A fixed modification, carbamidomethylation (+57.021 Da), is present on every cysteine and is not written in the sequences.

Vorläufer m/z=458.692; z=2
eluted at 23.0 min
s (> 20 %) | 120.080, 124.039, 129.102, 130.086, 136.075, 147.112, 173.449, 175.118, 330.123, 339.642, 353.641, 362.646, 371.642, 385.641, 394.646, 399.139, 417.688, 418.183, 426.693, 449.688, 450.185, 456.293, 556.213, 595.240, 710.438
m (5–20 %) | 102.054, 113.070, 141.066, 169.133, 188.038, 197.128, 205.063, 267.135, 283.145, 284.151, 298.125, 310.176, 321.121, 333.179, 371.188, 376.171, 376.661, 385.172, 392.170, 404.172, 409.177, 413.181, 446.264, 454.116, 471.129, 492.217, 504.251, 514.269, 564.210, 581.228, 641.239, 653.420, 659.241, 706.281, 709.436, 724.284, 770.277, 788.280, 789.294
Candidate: M[Oxidation]GLDIGEK + a calcium ion in place of two protons (+37.947 Da) (site open) - 0.75
Peaks accounted for: {"y1": 147.112, "y3": 333.179, "y4": 446.264, "y7²⁺": 385.172, "b2": 205.063, "b4": 471.129, "b6": 641.239, "b7": 770.277, "y1-H2O": 129.102, "y1-NH3": 130.086, "y5-H2O": 581.228, "y7-H2O²⁺": 376.171, "y7-NH3²⁺": 376.661, "b2-CH4SO": 141.066, "b7-CH4SO": 706.281, "prec-CH4SO²⁺": 426.693, "prec-H2O²⁺": 449.688, "prec-NH3²⁺": 450.185}

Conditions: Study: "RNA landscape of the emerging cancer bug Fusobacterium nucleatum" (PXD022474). The sample originates from Fusobacterium nucleatum subsp. nucleatum ATCC 23726. Conditions of this sample: strain: ATCC 23726. Digestion protease: trypsin. Fragmentation by HCD; spectra measured on Orbitrap Fusion.